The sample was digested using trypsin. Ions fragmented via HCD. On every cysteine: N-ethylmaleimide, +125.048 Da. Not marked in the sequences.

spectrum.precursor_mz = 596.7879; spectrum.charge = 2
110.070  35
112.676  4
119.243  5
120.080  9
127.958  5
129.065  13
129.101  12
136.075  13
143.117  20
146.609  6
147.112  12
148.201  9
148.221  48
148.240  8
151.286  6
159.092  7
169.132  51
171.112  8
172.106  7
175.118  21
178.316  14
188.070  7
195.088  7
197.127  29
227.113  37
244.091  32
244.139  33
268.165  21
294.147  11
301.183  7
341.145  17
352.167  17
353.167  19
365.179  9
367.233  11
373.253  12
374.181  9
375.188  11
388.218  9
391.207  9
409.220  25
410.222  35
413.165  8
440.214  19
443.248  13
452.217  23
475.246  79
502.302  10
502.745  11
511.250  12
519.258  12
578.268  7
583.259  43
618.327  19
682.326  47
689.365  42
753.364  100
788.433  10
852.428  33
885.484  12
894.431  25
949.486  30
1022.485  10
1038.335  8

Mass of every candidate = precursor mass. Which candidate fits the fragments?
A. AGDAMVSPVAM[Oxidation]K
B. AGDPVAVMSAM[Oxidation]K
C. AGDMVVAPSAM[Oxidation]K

Option B. Count of matched b and y ions: 7 for A, 15 for B and 8 for C.

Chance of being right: 99%
Ions assigned:
- b2, 129.065
- y1-H2O, 129.101
- y1, 147.112
- b3, 244.091
- internal PVA, 268.165
- y2, 294.147
- b4, 341.145
- y3, 365.179
- internal PVAV, 367.233
- y4-CH4SO, 388.218
- b5, 440.214
- y9-CH4SO 2+, 443.248
- y4, 452.217
- y9 2+, 475.246
- b6, 511.250
- y5-CH4SO, 519.258
- y5, 583.259
- y6-CH4SO, 618.327
- y6, 682.326
- y7-CH4SO, 689.365
- y7, 753.364
- y8-CH4SO, 788.433
- y8, 852.428
- y9-CH4SO, 885.484
- y9, 949.486